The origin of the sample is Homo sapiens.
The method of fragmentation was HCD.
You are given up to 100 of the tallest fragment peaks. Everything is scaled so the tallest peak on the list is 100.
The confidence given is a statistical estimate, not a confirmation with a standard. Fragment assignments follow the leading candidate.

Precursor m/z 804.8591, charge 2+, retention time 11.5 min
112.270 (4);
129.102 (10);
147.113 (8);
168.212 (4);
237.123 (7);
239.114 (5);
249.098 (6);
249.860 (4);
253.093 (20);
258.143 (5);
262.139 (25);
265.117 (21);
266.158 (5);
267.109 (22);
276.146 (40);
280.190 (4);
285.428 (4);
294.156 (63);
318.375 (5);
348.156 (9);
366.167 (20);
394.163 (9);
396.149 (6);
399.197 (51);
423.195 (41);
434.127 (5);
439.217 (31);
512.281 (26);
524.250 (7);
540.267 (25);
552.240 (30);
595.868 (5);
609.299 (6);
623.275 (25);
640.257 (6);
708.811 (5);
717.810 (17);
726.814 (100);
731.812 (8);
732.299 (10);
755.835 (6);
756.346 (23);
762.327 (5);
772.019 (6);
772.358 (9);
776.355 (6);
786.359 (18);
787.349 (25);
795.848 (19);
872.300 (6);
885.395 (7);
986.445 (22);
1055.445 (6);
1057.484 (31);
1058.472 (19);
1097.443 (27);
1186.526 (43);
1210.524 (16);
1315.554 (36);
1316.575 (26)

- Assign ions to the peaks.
  * 129.10 = a2
* 147.11 = y1
* 239.11 = int HE-28
* 249.10 = int HE-18
* 253.09 = int HD
* 262.14 = y2
* 266.16 = a3
* 267.11 = int HE
* 276.15 = b3-18
* 294.16 = b3
* 396.15 = int HEE
* 399.20 = y3
* 423.20 = b4
* 512.28 = y4
* 524.25 = a5
* 552.24 = b5
* 609.30 = y5-18
* 623.28 = b6
* 717.81 = y12-18^2
* 726.81 = y12^2
* 731.81 = b13^2
* 756.35 = y6
* 776.36 = y13^2
* 795.85 = precursor-18^2
* 885.40 = y7
* 986.45 = y8
* 1057.48 = y9
* 1097.44 = b10
* 1186.53 = y10
* 1210.52 = b11
* 1315.55 = y11

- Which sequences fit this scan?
  GVHEEATEEDIHDK, 0.99

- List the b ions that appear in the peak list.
  b3, b4, b5, b6, b10, b11 and b13.

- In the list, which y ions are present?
  y1, y2, y3, y4, y6, y7, y8, y9, y10, y11, y12 and y13.

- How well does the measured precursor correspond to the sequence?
  Error -1.7 ppm vs. calculated m/z 804.8604.